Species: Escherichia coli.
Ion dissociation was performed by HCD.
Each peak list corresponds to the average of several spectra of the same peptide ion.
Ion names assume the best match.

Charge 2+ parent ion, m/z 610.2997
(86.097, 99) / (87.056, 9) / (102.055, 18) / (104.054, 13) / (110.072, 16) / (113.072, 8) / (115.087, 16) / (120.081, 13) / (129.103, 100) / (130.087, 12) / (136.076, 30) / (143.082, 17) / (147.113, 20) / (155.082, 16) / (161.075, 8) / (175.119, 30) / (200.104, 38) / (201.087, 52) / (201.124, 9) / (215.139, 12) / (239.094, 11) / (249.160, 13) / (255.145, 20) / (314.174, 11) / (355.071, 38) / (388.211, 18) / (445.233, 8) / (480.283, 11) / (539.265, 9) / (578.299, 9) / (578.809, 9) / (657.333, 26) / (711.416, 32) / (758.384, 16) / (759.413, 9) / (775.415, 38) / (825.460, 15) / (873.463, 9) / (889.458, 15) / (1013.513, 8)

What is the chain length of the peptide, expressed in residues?
11 residues long.

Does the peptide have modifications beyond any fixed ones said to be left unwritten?
Yes, report oxidation on M7.

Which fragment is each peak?
86.097 is immonium L/I, 87.056 is immonium N, 104.054 is immonium M, 115.087 is a2, 143.082 is b2, 175.119 is y1, 200.104 is b3, 388.211 is y6^2, 445.233 is y7^2, 539.265 is y9^2, 578.299 is precursor-CH4SO^2, 578.809 is precursor-CH4SO^2+i, 711.416 is y6-CH4SO, 758.384 is y6-NH3, 775.415 is y6, 825.460 is y7-CH4SO, 889.458 is y7, 1013.513 is y9-CH4SO

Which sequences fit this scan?
* AAGMNPM(ox)DLKR (confident, 99%)

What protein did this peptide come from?
Chaperonin GroEL (groEL, P0A6F5), residues 108 to 118.

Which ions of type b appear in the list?
b2 and b3.

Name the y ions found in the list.
y1, y6, y7 and y9.